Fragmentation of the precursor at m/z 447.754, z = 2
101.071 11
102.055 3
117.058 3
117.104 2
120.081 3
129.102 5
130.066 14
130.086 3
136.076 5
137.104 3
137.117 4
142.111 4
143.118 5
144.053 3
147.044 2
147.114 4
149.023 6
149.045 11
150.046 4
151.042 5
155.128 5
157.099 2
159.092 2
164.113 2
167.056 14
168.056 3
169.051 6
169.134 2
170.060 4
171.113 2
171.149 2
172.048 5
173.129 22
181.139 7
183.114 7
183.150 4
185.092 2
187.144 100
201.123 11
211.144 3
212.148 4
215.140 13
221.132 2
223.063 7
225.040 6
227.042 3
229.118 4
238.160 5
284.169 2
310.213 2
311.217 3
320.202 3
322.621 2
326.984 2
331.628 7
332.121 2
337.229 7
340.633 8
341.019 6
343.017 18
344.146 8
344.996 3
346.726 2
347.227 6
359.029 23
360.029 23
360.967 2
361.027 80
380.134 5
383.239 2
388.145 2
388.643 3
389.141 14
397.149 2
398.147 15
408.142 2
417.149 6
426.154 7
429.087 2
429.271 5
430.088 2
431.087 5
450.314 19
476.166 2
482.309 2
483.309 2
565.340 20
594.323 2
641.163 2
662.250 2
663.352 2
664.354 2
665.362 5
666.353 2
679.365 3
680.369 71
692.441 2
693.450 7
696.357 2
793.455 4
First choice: TLDDIVGR[Label:13C(6)] (0.99)
Monoisotopic mass: 893.4914 Da
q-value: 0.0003
Precursor neutral mass: 893.493 Da
Residues the ladder does not order: none
Marked peaks: 164.113 y1-NH3, 181.139 y1, 187.144 a2, 215.140 b2, 221.132 y2-NH3, 238.160 y2, 320.202 y3-NH3, 337.229 y3, 344.146 int LDD, 450.314 y4, 565.340 y5, 680.369 y6, 696.357 b7-H2O, 793.455 y7

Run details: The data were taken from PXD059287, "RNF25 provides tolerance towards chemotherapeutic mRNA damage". Material from Homo sapiens was analysed. The proteins had been digested by trypsin. Instrument: Q Exactive Plus; fragmentation: HCD.